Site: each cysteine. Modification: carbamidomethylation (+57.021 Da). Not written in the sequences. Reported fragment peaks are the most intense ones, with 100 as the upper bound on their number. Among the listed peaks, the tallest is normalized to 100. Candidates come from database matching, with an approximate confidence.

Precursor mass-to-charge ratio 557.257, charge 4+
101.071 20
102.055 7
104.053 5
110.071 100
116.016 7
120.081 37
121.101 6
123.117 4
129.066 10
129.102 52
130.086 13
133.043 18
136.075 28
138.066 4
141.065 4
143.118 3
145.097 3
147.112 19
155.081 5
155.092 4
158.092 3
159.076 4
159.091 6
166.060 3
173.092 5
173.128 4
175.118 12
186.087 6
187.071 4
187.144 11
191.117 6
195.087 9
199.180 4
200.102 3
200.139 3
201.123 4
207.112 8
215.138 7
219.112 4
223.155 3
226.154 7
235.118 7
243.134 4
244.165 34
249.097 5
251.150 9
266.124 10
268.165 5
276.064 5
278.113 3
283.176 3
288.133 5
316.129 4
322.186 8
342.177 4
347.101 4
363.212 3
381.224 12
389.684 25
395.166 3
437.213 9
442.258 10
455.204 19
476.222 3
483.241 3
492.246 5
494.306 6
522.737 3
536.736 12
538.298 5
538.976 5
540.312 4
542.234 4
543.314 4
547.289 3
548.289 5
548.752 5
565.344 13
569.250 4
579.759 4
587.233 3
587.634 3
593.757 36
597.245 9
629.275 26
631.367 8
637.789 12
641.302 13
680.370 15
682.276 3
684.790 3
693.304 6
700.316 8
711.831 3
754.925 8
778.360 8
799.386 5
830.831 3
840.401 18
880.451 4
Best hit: HQEFVHMYNAQCDALHPK as its M+1 isotope
Assignment confidence: probable, 90%
Mods: only the fixed ones
Theoretical neutral mass: 2223.9942 Da
Backbone bonds with an ion: 17 of 17
Protein's organism: Homo sapiens
Order not shown by the fragments: none
Assignments:
mz,ion
147.112,y1
244.165,y2
381.224,y3
191.117,y3++
494.306,y4
565.344,y5
283.176,y5++
680.370,y6
840.401,y7
522.737,y17++++
266.124,b2
395.166,b3
542.234,b4
641.302,b5
778.360,b6
389.684,b6++
455.204,b7++
536.736,b8++
593.757,b9++
629.275,b10++
693.304,b11++
830.831,b13++
129.102,y1-H2O
130.086,y1-NH3
226.154,y2-H2O
363.212,y3-H2O
476.222,y8-NH3++
249.097,b2-NH3
684.790,b11-NH3++
158.092,internal NA-CO
159.076,internal DA-CO
186.087,internal NA
187.071,internal DA
200.102,internal AQ
223.155,internal LH-CO
235.118,internal HP
251.150,internal LH
276.064,internal CD
278.113,internal YN
322.186,internal ALH
347.101,internal CDA
437.213,internal DALH
101.071,Q immonium
102.055,E immonium
104.053,M immonium
110.071,H immonium
120.081,F immonium
133.043,C(cam) immonium
136.075,Y immonium

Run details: Organism of origin: Homo sapiens. The protein sample was treated with trypsin for digestion. Which fragmentation method? HCD.